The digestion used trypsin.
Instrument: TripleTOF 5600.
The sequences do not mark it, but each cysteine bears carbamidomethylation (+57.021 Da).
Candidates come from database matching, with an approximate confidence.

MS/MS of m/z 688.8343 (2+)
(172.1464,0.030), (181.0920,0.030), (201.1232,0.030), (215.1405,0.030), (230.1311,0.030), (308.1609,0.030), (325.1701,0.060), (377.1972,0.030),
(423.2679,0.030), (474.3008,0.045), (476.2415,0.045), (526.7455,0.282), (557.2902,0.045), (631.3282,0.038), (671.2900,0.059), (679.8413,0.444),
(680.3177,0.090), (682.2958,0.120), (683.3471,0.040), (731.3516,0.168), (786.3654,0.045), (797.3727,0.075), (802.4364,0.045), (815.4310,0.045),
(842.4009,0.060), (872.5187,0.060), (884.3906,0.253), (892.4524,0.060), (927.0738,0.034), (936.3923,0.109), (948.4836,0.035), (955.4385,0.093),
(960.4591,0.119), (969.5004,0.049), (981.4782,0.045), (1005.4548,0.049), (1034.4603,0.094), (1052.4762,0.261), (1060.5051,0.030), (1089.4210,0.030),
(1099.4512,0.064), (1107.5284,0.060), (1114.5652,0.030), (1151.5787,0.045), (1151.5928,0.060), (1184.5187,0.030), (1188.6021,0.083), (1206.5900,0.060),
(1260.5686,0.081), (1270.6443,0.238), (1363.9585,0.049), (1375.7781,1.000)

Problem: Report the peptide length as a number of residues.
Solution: A total of 13 residues.

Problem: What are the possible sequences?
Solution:
1) QPVPASDGSDYLK	0.99

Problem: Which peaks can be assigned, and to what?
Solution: 679.8413 = parent-H2O++ | 526.7455 = y10++ | 1052.4762 = y10+ | 884.3906 = y8+ | 936.3923 = b10-H2O+ | 1034.4603 = y10-H2O+ | 955.4385 = y9+ | 680.3177 = parent-NH3++ | 797.3727 = y7+ | 1099.4512 = b11-H2O+ | 476.2415 = b5-NH3+ | 1151.5787 = y11+ | 308.1609 = b3-NH3+ | 423.2679 = y3+